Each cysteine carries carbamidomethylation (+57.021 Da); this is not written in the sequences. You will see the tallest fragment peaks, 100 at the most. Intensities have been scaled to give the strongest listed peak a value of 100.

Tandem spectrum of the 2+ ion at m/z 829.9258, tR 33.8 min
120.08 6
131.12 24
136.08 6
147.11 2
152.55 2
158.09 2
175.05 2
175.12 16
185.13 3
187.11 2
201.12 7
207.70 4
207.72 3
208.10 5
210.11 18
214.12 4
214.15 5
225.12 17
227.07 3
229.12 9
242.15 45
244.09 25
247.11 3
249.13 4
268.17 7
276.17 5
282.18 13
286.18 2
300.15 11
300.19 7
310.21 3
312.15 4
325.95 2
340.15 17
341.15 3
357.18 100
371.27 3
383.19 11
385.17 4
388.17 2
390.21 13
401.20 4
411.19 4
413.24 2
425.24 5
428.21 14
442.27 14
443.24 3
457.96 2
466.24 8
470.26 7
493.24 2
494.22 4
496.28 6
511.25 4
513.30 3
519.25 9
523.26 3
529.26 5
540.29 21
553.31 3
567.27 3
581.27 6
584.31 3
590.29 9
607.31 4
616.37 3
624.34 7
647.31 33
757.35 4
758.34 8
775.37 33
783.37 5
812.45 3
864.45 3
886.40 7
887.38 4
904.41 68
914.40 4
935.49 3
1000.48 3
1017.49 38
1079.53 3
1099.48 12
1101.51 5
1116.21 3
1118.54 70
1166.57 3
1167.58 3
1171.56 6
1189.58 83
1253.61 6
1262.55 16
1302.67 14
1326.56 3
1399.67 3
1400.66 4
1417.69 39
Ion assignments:
- y1 +R, 175.12
- y2 +T, 276.17
- y3 +N, 390.21
- y4 +E, 519.25
- y5 +A, 590.29
- y6 +G, 647.31
- y7 +Q, 775.37
- y8 +E, 904.41
- y9 +I, 1017.49
- y10 +T, 1118.54
- y11 +A, 1189.58
- y12 +I, 1302.67
- y13 +D, 1417.69
- b2 +LQ, 242.15
- b3 +D, 357.18
- b4 +I, 470.26
- y1-NH3, 158.09
- y7-H2O, 757.35
- y7-NH3, 758.34
- y8-H2O, 886.40
- y8-NH3, 887.38
- y10-NH3, 1101.51
- y11-H2O, 1171.56
- y13-H2O, 1399.67
- y13-NH3, 1400.66
- b2-NH3, 225.12
- b3-NH3, 340.15
- b6-H2O, 624.34
- a2, 214.15
- a4, 442.27
- internal IA, 185.13
- internal DI-CO, 201.12
- internal DI, 229.12
- internal QD, 244.09
- internal IAT-H2O, 268.17
- internal IAT, 286.18
- internal DIA, 300.15
- internal DIAT, 401.20
- internal QDIA, 428.21
Best candidate: LQDIATIEQGAENTR
Certainty: confident, 99%
Share of listed intensity explained: 72%
Backbone bonds with an ion: 13 of 14
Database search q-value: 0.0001
Neutral mass: 1657.837 Da
Residues whose order the peaks leave open: L1-Q2

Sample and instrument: Proteins were digested with trypsin. Instrument and fragmentation method: Q Exactive, HCD.